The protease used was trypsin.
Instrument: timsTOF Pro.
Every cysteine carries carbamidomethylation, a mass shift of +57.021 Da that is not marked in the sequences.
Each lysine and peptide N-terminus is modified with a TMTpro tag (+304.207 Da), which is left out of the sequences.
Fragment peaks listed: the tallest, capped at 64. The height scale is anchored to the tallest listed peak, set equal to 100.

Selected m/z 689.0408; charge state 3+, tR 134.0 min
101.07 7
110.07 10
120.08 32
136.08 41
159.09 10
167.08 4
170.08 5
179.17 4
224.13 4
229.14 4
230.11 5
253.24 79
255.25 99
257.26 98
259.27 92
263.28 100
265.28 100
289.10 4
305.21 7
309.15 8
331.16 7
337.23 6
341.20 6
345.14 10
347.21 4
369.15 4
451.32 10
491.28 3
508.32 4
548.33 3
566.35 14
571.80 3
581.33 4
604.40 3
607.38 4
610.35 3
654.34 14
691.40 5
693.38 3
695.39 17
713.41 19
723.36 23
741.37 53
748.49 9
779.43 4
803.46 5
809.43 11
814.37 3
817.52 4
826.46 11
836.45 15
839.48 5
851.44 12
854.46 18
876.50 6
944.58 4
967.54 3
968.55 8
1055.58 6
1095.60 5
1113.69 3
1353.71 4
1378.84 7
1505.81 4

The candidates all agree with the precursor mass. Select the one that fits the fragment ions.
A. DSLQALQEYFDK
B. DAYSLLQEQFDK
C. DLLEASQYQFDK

Best fit: B
Compare the matched b and y ions: 3 for A, 9 for B and 3 for C.

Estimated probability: 0.99
Fragment assignments: 120.08 imm F, 136.08 imm Y, 451.32 y1, 491.28 b2, 548.33 y2-H2O, 566.35 y2, 654.34 b3, 713.41 y3, 723.36 b4-H2O, 741.37 b4, 826.46 a5, 836.45 b5-H2O, 854.46 b5, 967.54 b6, 1095.60 b7